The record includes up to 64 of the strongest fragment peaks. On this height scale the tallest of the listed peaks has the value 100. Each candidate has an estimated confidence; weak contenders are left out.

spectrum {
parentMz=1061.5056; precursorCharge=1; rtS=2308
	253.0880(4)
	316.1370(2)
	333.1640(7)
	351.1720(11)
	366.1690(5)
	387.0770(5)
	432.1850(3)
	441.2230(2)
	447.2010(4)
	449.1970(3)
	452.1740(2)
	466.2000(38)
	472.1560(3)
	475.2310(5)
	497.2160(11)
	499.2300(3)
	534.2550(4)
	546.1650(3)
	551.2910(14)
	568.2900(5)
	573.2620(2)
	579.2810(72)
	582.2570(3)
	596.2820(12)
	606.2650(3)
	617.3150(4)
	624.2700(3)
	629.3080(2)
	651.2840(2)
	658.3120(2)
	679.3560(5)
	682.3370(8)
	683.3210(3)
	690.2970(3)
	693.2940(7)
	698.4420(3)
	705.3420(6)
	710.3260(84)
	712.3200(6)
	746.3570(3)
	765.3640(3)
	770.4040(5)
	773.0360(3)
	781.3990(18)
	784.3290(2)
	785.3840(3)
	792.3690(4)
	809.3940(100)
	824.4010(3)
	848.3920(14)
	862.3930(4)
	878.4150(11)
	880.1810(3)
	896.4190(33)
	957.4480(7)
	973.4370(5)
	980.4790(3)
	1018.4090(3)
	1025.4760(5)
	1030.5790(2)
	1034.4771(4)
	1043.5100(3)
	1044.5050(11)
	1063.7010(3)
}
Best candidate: NVHDIMVSF (0.99)
Chemical formula: C47H72N12O14S
Theoretical neutral mass: 1060.5012 Da
Explained intensity: 70%
Cleavages seen: 7 of 8
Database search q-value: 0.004
Source protein: Protein SHQ1 homolog (SHQ1, Q6PI26)
Protein positions: 316-324
Taxon: Homo sapiens
Ion assignments: 253.0880 int(HD), 351.1720 b3, 366.1690 int(HDI), 466.2000 b4, 497.2160 int(HDIM), 551.2910 a5, 579.2810 b5, 682.3370 a6, 693.2940 b6-NH3, 710.3260 b6, 781.3990 a7, 792.3690 b7-NH3, 809.3940 b7, 848.3920 y7, 878.4150 b8-H2O, 896.4190 b8, 1043.5100 prec-H2O

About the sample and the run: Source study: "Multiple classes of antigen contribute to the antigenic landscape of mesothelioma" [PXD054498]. Taxon: Homo sapiens. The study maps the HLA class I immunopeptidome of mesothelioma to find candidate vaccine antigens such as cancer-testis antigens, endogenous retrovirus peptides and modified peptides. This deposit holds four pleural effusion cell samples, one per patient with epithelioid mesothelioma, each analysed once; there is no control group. Conditions of this sample: material: pleural effusion cells; clinical group: epithelioid malignant pleural mesothelioma; extract: HLA class I peptides (W6/32 immunoprecipitation). Which protease was used? None; the peptides were measured undigested. Recorded on Bruker Daltonics timsTOF series.